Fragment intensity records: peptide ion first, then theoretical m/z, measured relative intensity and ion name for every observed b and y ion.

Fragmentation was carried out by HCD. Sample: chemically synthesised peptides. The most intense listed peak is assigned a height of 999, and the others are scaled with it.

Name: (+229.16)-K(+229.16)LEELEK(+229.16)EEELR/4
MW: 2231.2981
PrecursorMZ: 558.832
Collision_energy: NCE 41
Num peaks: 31
175.119 729 y1
288.203 999 y2
294.218 220 b1++
350.760 90 b2++
415.281 310 b3++
417.246 150 y3
479.802 380 b4++
516.798 110 y6++
519.999 160 b7+++
536.344 170 b5++
546.288 160 y4
563.013 250 b8+++
581.319 60 y7++
600.866 190 b6++
606.027 420 b9+++
637.861 120 y8++
649.041 450 b10+++
675.331 80 y5
686.736 220 b11+++
702.383 120 y9++
766.904 80 y10++
823.446 120 y11++
844.016 10 b8++
908.537 20 b9++
958.597 40 b4
973.058 20 b10++
1032.589 10 y6
1071.681 10 b5
1161.631 10 y7
1200.724 30 b6
1274.715 10 y8

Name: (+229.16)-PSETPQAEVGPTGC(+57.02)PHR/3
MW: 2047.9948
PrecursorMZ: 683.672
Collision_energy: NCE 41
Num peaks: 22
175.119 200 y1
312.178 20 y2
364.169 10 y6++
409.231 180 y3
412.695 40 y7++
414.255 60 b2
441.206 30 y8++
543.298 410 b3
569.261 40 y4
626.283 140 y5
644.345 999 b4
727.330 180 y6
824.383 260 y7
869.457 220 b6
881.405 480 y8
940.494 110 b7
980.473 170 y9
1069.536 160 b8
1109.516 50 y10
1168.605 20 b9
1180.553 60 y11
1225.626 10 b10

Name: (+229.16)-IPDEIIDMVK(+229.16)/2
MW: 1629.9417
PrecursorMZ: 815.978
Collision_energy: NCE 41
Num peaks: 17
343.254 999 b1
376.276 609 y1
440.307 20 b2
475.344 250 y2
555.334 260 b3
606.385 599 y3
721.412 310 y4
797.461 110 b5
834.496 210 y5
910.545 40 b6
947.580 70 y6
1025.572 190 b7
1076.622 90 y7
1156.612 50 b8
1191.649 30 y8
1255.681 20 b9
1288.702 280 y9

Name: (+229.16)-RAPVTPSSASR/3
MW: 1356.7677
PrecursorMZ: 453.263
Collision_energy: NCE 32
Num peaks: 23
175.119 320 y1
193.639 130 b1++
229.158 130 b2++
262.151 40 y2
277.684 50 b3++
302.656 440 y6++
327.218 130 b4++
353.180 70 y7++
377.742 320 b5++
386.271 40 b1
420.220 160 y4
426.269 40 b6++
469.785 110 b7++
507.252 370 y5
513.301 220 b8++
548.819 220 b9++
592.335 180 b10++
604.305 999 y6
653.430 80 b4
705.353 240 y7
754.477 90 b5
901.474 110 y9
972.511 30 y10

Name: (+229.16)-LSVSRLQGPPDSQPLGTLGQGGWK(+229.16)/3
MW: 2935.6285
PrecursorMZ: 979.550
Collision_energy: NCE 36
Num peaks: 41
343.254 190 b1
376.276 450 y1
386.748 40 b5++
430.286 90 b2
507.319 50 b7++
529.355 60 b3
535.830 80 b8++
562.355 130 y2
584.356 100 b9++
616.387 40 b4
619.377 160 y3
632.882 40 b10++
671.888 130 y11++
676.398 460 y4
690.396 999 b11++
733.912 140 b12++
772.488 40 b5
797.941 669 b13++
804.457 120 y5
846.468 170 b14++
861.478 569 y6
903.010 160 b15++
931.520 170 b16++
933.999 50 y16++
974.562 280 y7
982.044 160 b17++
1013.630 120 b7
1038.586 90 b18++
1067.097 60 b19++
1070.652 150 b8
1075.610 160 y8
1131.126 40 b20++
1132.631 380 y9
1204.648 40 y21++
1245.715 80 y10
1297.698 110 y23++
1342.768 440 y11
1379.784 230 b11
1466.816 60 b12
1557.859 130 y13
1594.875 150 b13

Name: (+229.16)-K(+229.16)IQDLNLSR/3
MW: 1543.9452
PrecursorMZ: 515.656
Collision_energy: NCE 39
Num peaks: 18
175.119 410 y1
262.151 50 y2
294.218 200 b1++
350.760 100 b2++
375.235 40 y3
414.789 140 b3++
472.302 999 b4++
489.278 70 y4
528.845 290 b5++
585.866 809 b6++
587.428 30 b1
602.362 450 y5
642.408 120 b7++
685.924 150 b8++
717.389 90 y6
845.448 80 y7
943.598 10 b4
958.532 90 y8

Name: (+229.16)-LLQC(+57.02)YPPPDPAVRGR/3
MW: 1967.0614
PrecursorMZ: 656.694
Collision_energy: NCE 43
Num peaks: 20
175.119 100 y1
232.140 70 y2
244.159 20 y4++
279.677 30 y5++
328.204 999 y6++
343.254 420 b1
385.717 10 y7++
388.242 10 y3
434.243 40 y8++
456.338 420 b2
482.770 70 y9++
487.310 20 y4
531.296 20 y10++
558.347 20 y5
584.397 410 b3
655.400 270 y6
744.428 210 b4
867.480 20 y8
907.491 40 b5
964.532 20 y9

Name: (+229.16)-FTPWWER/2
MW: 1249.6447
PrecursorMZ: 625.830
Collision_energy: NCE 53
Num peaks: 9
175.119 999 y1
304.162 110 y2
377.239 869 b1
478.286 659 b2
490.241 60 y3
575.339 20 b3
676.320 20 y4
761.418 20 b4
773.373 30 y5

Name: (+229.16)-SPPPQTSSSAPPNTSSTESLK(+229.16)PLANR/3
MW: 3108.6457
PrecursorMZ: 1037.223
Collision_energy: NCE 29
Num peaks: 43
175.119 70 y1
289.162 20 y2
317.202 460 b1
360.199 40 y3
414.255 50 b2
464.301 20 y6++
564.359 140 y8++
570.336 320 y5
628.880 30 y9++
736.419 120 b5
766.436 30 y12++
816.960 50 y13++
837.467 50 b6
873.981 20 y14++
922.507 80 y15++
924.499 30 b7
927.594 60 y6
971.034 999 y16++
1006.552 90 y17++
1011.531 50 b8
1040.678 30 y7
1050.068 40 y18++
1093.584 40 y19++
1098.563 140 b9
1127.710 80 y8
1137.100 60 y20++
1169.600 380 b10
1187.624 70 y21++
1251.653 20 y22++
1256.752 40 y9
1270.666 110 b21++
1300.180 150 y23++
1319.192 50 b22++
1348.706 180 y24++
1357.800 50 y10
1397.233 290 y25++
1444.832 50 y11
1468.274 30 b25++
1477.748 130 b13
1531.864 70 y12
1632.912 30 y13
1844.007 110 y15
1941.060 130 y16